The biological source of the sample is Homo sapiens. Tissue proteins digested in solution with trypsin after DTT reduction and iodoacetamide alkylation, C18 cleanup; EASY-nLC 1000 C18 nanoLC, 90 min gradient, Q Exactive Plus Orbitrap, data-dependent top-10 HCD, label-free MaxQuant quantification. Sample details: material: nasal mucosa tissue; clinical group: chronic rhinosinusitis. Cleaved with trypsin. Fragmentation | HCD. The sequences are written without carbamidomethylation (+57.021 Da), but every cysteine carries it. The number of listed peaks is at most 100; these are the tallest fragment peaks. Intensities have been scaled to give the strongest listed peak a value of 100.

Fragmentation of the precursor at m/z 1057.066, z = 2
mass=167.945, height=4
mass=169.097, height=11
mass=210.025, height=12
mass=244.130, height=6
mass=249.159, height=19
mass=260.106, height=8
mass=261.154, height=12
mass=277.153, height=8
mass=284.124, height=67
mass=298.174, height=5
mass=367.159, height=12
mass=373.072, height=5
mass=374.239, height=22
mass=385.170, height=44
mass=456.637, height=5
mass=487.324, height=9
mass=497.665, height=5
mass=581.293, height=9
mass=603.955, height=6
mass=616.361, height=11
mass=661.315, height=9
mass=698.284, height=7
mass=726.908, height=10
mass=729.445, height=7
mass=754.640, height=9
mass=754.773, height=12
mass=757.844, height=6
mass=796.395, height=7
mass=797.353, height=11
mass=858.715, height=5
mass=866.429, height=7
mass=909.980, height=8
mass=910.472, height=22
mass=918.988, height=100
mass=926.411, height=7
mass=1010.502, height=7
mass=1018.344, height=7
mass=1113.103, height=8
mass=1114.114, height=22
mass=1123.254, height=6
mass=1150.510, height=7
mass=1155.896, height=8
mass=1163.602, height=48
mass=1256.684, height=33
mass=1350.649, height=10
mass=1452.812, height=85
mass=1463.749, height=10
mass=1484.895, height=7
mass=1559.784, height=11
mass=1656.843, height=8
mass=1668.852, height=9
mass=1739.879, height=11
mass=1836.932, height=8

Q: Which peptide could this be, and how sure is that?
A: {"LYPADTPVGNDQLLEILNK": 0.99}

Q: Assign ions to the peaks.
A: int PA 169.097; y2-NH3 244.130; a2 249.159; y2 261.154; b2 277.153; int PAD 284.124; int TPV 298.174; y3 374.239; int PADT 385.170; y4 487.324; int PADTPV 581.293; y5 616.361; b6 661.315; y13²⁺ 726.908; y6 729.445; y17-H2O²⁺ 909.980; y17-NH3²⁺ 910.472; y17²⁺ 918.988; b10-H2O 1010.502; y11 1256.684; y13 1452.812; y15 1668.852; b16 1739.879